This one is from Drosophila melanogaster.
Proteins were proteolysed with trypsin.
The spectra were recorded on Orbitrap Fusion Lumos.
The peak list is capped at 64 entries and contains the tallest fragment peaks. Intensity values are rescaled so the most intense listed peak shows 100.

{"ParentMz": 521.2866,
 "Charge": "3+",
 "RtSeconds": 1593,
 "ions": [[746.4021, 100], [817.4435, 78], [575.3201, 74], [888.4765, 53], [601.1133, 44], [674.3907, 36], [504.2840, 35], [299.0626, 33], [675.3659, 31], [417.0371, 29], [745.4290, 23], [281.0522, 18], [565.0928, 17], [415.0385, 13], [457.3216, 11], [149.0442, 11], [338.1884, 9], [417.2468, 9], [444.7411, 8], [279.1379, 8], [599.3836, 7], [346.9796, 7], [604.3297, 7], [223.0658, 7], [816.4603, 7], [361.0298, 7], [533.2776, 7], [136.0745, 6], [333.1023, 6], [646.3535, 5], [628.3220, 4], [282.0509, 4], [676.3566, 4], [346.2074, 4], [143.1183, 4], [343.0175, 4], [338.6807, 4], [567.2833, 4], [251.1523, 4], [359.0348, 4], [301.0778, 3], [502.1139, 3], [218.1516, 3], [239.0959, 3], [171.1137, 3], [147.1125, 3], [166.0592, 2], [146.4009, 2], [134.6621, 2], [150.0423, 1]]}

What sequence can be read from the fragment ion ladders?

The precursor has m/z 521.2866 and charge 3+, which gives a neutral mass of 1560.838 Da.

The y series is read from the C-terminus and starts from water plus a proton (19.018):
y1 147.1125: +128.0947 = K
y2 218.1516: +71.0391 = A
y3 346.2074: +128.0558 = Q
y4 417.2468: +71.0394 = A
y5 504.2840: +87.0372 = S
y6 575.3201: +71.0361 = A
y7 674.3907: +99.0706 = V
y8 745.4290: +71.0383 = A
y9 816.4603: +71.0313 = A
From the last y ion to the intact peptide (MH+): 745.38 = residues not identified by this step

b ladder from the N-terminus, baseline proton = 1.007:
b2 251.1523: +250.1450 = maybe H + L/I; order not shown
b(n) 533.2776: +282.1253 = residues not identified by this step
b(n) 604.3297: +71.0521 = A
b(n) 675.3659: +71.0362 = A
b(n) 746.4021: +71.0362 = A
b(n) 817.4435: +71.0414 = A
b(n) 888.4765: +71.0330 = A

That gives (250.1450 Da)(282.1253 Da)AAAAAVASAQAK; these steps do not settle the rest.

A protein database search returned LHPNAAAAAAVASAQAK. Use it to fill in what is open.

250.1450 = LH (calculated 250.143)
282.1253 = PNA (calculated 282.133)
Whole peptide: calculated 1560.837 Da, measured 1560.838.

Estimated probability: 99%
Peak annotations: y1 147.1125; y2 218.1516; y3 346.2074; y4 417.2468; y5 504.2840; y6 575.3201; y7 674.3907; y8 745.4290; y9 816.4603; b2 251.1523; b5 533.2776; b6 604.3297; b7 675.3659; b7^2 338.1884; b8 746.4021; b9 817.4435; b10 888.4765; b10^2 444.7411; internal-AV-CO 143.1183; internal-AV 171.1137